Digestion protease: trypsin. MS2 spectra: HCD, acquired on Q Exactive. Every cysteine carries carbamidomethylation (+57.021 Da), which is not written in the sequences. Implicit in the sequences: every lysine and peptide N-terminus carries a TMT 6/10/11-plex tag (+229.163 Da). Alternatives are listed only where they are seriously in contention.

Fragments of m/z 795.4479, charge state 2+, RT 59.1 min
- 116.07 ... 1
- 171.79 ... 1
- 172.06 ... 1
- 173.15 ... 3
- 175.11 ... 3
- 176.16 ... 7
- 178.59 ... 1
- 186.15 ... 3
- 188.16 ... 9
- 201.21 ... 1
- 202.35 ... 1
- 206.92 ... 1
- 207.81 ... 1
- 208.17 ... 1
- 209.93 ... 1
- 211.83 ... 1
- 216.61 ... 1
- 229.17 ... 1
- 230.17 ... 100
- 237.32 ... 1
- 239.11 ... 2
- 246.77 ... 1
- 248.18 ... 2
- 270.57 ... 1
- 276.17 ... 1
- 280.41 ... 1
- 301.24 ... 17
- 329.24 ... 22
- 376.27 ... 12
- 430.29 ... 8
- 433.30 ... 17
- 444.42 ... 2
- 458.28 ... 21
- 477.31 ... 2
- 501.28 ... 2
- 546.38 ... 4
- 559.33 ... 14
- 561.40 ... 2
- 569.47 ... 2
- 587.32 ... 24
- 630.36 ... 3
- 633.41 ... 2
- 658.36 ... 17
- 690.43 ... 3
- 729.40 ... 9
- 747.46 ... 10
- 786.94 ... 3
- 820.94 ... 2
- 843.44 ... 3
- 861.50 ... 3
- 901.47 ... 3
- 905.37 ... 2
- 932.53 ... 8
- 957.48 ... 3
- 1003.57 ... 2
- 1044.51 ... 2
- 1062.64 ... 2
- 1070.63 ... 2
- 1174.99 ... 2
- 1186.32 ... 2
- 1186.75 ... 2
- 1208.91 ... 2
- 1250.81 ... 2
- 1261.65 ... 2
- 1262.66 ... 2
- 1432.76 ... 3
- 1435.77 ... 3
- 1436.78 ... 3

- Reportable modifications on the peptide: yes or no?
  No modification to report.

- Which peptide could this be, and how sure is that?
  DIEAAWEAVK
Reliability: 98%

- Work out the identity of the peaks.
  230.17 → cleaved tag
376.27 → y1
430.29 → a2
458.28 → b2
546.38 → y3
559.33 → a3
587.32 → b3
630.36 → a4
658.36 → b4
729.40 → b5
786.94 → precursor-NH3 2+
861.50 → y5
932.53 → y6
1003.57 → y7
1044.51 → b7